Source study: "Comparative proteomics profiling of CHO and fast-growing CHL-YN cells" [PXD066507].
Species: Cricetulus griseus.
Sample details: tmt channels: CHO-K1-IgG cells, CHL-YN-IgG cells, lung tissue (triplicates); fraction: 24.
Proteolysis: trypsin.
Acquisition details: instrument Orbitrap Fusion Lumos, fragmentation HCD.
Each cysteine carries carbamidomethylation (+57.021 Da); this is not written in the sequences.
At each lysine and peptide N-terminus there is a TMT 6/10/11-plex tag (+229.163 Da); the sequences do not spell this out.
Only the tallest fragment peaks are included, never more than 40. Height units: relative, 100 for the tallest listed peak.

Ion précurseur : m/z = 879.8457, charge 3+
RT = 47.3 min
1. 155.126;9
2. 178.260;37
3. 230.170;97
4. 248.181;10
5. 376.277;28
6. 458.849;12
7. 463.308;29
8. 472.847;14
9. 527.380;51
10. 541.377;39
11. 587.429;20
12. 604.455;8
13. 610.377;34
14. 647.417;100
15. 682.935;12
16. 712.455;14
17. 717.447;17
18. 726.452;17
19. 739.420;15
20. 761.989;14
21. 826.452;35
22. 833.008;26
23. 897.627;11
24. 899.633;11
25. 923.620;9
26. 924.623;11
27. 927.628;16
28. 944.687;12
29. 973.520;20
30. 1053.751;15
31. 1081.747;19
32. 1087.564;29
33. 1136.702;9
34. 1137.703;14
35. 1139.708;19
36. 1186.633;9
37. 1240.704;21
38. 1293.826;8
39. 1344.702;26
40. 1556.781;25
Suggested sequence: KKHPDASVNFSEFSK (prob. 99%)
Modified residues: only the fixed ones | Molecular formula: C109[13C]16H197N25[15N]4O32 | Calculated mass: 2636.5098 Da | Precursor mass error: +2.1 ppm | Cleavages seen: 13 of 14 | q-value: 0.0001 | Precursor neutral mass: 2636.515 Da | Order taken from the database: P4-D5
What each peak is: whole tag 230.170; y1 376.277; y2 463.308; b2²⁺ 472.847; b3²⁺ 541.377; b1 587.429; y3 610.377; b5²⁺ 647.417; b6²⁺ 682.935; b7-H2O²⁺ 717.447; b7²⁺ 726.452; y4 739.420; y5 826.452; b9²⁺ 833.008; b2 944.687; y6 973.520; a3 1053.751; b3 1081.747; y7 1087.564; y8 1186.633; b5 1293.826; y10 1344.702; y12 1556.781